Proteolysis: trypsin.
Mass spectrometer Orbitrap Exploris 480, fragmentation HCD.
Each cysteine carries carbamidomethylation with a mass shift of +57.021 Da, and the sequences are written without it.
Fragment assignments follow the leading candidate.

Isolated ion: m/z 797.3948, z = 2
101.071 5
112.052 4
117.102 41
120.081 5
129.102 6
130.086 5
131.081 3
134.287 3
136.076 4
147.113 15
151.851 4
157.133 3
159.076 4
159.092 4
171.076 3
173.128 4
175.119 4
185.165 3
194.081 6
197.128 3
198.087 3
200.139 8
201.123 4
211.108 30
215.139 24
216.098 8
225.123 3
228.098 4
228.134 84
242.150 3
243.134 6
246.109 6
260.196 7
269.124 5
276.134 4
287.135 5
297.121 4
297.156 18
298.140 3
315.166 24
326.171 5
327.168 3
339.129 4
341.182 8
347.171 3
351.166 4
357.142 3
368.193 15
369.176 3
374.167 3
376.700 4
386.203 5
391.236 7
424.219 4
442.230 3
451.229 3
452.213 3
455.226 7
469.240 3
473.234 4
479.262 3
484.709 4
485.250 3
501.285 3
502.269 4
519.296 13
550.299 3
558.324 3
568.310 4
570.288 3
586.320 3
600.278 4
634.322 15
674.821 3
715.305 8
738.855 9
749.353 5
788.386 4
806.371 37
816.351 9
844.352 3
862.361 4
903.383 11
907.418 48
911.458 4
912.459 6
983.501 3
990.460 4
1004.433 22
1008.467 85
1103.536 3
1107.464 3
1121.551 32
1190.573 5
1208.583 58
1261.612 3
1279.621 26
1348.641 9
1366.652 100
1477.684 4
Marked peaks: 147.113: y1, 260.196: y2, 391.236: y3, 519.296: y4, 634.322: y5, 749.353: y6, 806.371: y7, 907.418: y8, 1008.467: y9, 1121.551: y10, 1208.583: y11, 1279.621: y12, 1366.652: y13, 228.134: b2, 315.166: b3, 386.203: b4, 473.234: b5, 586.320: b6, 129.102: y1-H2O, 130.086: y1-NH3, 501.285: y4-H2O, 502.269: y4-NH3, 990.460: y9-H2O, 1103.536: y10-H2O, 1190.573: y11-H2O, 1261.612: y12-H2O, 1348.641: y13-H2O, 674.821: y13-H2O++, 1477.684: y14-NH3, 738.855: y14-H2O++, 211.108: b2-NH3, 297.156: b3-H2O, 298.140: b3-NH3, 368.193: b4-H2O, 369.176: b4-NH3, 455.226: b5-H2O, 568.310: b6-H2O, 200.139: a2, 558.324: a6, 788.386: parent-H2O++, 131.081: int(SA-CO), 159.076: int(SA), 173.128: int(SL-CO), 197.128: int(LT-H2O), 198.087: int(QS-H2O), 201.123: int(SL), 215.139: int(LT), 216.098: int(QS), 228.098: int(SAS-H2O), 246.109: int(SAS), 269.124: int(QSA-H2O), 287.135: int(QSA), 374.167: int(QSAS), 101.071: immonium Q
Rank 1: VQSASLTTGDDQMIK
Confidence in the match: 0.99
Formula: C65H112N18O26S; Calculated monoisotopic mass: 1592.7716 Da; Cleavages seen: 13 of 14; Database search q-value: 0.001; Protein: ATP-dependent zinc metalloprotease FtsH (hflB, A0A2A2UPZ9); Location: 51-65; Measured neutral mass: 1592.775 Da